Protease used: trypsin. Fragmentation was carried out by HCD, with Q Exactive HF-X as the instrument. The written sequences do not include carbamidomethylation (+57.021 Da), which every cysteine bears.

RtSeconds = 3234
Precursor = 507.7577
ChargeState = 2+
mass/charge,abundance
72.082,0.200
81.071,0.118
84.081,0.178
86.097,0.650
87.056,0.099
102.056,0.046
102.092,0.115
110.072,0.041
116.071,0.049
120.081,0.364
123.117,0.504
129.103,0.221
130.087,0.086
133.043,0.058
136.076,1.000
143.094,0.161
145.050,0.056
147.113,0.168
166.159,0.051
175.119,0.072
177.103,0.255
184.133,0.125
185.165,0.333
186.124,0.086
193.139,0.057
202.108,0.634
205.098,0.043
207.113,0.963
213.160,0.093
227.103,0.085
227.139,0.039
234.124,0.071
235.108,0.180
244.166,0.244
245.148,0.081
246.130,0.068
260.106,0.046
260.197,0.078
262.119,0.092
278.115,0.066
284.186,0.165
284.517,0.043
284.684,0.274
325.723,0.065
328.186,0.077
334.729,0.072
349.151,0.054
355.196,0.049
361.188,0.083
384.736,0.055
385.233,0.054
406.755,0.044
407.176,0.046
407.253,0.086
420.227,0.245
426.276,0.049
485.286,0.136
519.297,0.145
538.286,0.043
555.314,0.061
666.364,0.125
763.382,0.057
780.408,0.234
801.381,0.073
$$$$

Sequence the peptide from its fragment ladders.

The precursor at m/z 507.7577, charge 2+, has a neutral mass of 1013.501 Da.

In the y series, reading runs from the C-terminus and begins at water plus a proton (19.018):
y1 147.113: +128.095 = K
y2 260.197: +113.084 = L/I
y3 420.227: +160.030 = C(+57.02)
y4 519.297: +99.070 = V
y5 666.364: +147.067 = F
y6 780.408: +114.044 = N
End of the y ladder to MH+: 234.10 = maybe A + Y, or F + S, or H + P; order not shown

b ions: N-terminus first, starting mass one proton (1.007):
b2 235.108: +234.101 = maybe A + Y, or F + S, or H + P; order not shown
b3 349.151: +114.043 = N

What the steps support is [234.101]NFVCLK; they leave the rest open. Any L could be I.

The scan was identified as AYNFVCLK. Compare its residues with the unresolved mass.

AY accounts for the 234.101 gap (calc. 234.100).
Calculated mass 1013.500 Da; observed 1013.501 Da.

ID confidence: confident, 99%
Matched peaks: 147.113 y(1) | 260.197 y(2) | 420.227 y(3) | 519.297 y(4) | 666.364 y(5) | 780.408 y(6) | 235.108 b(2) | 349.151 b(3) | 129.103 y(1)-H2O | 130.087 y(1)-NH3 | 763.382 y(6)-NH3 | 207.113 a(2) | 234.124 NF-CO internal | 260.106 VC internal | 262.119 NF internal | 278.115 YN internal | 361.188 NFV internal | 407.176 FVC internal | 72.082 imm(V) | 84.081 imm(K-NH3) | 86.097 imm(L/I) | 87.056 imm(N) | 120.081 imm(F) | 133.043 imm(C(cam)) | 136.076 imm(Y)